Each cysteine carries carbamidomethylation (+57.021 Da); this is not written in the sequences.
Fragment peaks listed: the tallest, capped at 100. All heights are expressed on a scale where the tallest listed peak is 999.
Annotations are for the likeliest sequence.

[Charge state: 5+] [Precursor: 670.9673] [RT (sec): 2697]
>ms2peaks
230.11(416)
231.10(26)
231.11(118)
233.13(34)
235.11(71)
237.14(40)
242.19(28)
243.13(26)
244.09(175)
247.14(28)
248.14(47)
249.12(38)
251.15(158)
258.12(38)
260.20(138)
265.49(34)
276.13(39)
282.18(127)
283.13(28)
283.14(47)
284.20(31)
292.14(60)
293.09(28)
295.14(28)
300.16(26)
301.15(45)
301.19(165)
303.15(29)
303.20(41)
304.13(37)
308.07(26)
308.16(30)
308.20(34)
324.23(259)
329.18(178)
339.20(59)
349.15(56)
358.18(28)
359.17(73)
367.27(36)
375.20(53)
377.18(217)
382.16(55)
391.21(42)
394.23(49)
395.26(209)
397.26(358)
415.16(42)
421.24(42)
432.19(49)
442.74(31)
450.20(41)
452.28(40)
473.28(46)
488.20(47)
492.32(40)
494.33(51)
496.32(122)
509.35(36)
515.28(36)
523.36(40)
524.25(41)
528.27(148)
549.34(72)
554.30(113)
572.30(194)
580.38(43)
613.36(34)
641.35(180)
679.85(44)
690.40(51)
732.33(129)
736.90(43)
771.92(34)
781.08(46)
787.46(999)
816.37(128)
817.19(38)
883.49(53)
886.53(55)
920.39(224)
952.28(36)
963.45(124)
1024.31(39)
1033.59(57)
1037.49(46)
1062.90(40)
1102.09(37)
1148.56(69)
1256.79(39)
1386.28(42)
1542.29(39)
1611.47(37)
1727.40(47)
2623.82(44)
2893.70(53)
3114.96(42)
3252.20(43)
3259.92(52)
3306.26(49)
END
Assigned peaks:
y2 260.20
y3 397.26
y4 496.32
y6 690.40
y7 787.46
y7^2 394.23
y8 886.53
y9 1033.59
b3 230.11
b4 329.18
b6 572.30
b8 816.37
b9 963.45
b11 1148.56
b13^2 679.85
b15^2 771.92
y2-H2O 242.19
b6-H2O 554.30
a4 301.19
int. VNS-H2O 283.14
int. IAV 284.20
int. PGH 292.14
int. VNS 301.15
int. PII 324.23
int. NSF 349.15
int. FTQ-H2O 359.17
int. QFV 375.20
int. FTQ 377.18
int. VPGH 391.21
int. PIIA 395.26
int. NSFT 450.20
int. KDED 488.20
int. PIIAV 494.33
int. FTQF 524.25
int. PGHVH 528.27
int. PGHVHL 641.35
Proposed peptide: ATGVKDEDFGKPIIAVVNSFTQFVPGHVHLK (prob. 99%)
Formula: C155H240N40O43
Calculated mass: 3349.7823 Da
Explained intensity: 60%
Backbone bonds with an ion: 15 of 30
Protein: Dihydroxy-acid dehydratase (ilvD, A0AAW4BMM8)
Location: 24-54
Measured neutral mass: 3349.800 Da
Likely also present: EVPLPIAGIEAGMCGPDGVK (3+), giving y3 303.20, y5 515.28, y7 732.33, y9 920.39

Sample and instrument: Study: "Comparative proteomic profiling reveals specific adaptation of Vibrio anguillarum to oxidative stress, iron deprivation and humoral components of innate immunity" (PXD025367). The sample was prepared from Vibrio anguillarum. The proteins underwent trypsin digestion. MS2 spectra: HCD, acquired on Q Exactive.